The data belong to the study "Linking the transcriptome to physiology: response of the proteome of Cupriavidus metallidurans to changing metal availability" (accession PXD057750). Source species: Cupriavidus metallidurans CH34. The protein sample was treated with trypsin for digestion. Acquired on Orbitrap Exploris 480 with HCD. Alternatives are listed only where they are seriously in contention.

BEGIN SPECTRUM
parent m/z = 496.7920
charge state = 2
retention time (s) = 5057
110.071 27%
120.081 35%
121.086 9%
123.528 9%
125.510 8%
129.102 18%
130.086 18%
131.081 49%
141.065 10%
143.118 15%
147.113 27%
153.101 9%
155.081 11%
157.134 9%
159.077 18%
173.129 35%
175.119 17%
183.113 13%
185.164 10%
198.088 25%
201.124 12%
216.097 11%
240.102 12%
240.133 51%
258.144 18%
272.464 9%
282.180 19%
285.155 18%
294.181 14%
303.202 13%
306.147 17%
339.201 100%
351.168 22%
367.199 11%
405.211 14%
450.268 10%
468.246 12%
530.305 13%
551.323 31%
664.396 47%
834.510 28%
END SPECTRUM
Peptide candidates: {"ASGLLTFGVK": "secure"}
Formula: C46H77N11O13
Precursor error: -0.8 ppm
Share of listed intensity explained: 53%
Backbone bonds with an ion: 7 of 9
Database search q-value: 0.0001
From protein: O-acetylhomoserine/O-acetylserine sulfhydrylase (metY, Q1LEF8)
Organism: Cupriavidus metallidurans
Observed mass: 991.569 Da
Assigned peaks: F immonium = 120.081, F immonium isotope = 121.086, y1-H2O = 129.102, y1-NH3 = 130.086, a2 = 131.081, b2-H2O = 141.065, y1 = 147.113, b2 = 159.077, b3-H2O = 198.088, b3 = 216.097, int SGL-H2O = 240.133, int SGL = 258.144, y3 = 303.202, int TFG = 306.147, int TFGV = 405.211, y4 = 450.268, y5 = 551.323, y6 = 664.396, y8 = 834.510